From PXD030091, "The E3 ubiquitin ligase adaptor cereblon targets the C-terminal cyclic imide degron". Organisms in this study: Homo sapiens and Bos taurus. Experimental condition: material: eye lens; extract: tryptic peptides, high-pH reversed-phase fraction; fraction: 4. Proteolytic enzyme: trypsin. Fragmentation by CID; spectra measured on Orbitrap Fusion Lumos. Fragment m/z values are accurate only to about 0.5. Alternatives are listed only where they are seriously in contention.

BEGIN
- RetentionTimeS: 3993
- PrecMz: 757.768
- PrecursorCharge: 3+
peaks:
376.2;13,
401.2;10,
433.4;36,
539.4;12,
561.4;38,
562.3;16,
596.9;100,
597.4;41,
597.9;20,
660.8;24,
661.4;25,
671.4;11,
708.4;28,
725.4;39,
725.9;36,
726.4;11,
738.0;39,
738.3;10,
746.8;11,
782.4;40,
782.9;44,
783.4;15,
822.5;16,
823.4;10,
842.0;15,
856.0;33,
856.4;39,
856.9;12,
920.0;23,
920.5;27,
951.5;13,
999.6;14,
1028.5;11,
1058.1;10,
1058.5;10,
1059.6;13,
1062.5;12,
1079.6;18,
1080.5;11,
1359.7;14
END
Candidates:
1. (+229.16)-K(+229.16)ITIYDQENFQGK(+229.16) 99%
Elemental formula: C95[13C]12H170N21[15N]3O29; Monoisotopic mass: 2270.2879 Da; Share of listed intensity explained: 54%; Residues the ladder does not order: K1-T3, I4-Y5
Identified fragments: 376.2 is y1; 401.2 is b3 2+; 433.4 is y2; 539.4 is b5 2+; 561.4 is y3; 562.3 is y3 isotope; 596.9 is b6 2+; 661.4 is b7 2+; 708.4 is y4; 725.4 is b8 2+; 782.9 is b9 2+; 822.5 is y5; 823.4 is y5 isotope; 856.4 is b10 2+; 920.5 is b11 2+; 951.5 is y6; 1079.6 is y7; 1080.5 is y7 isotope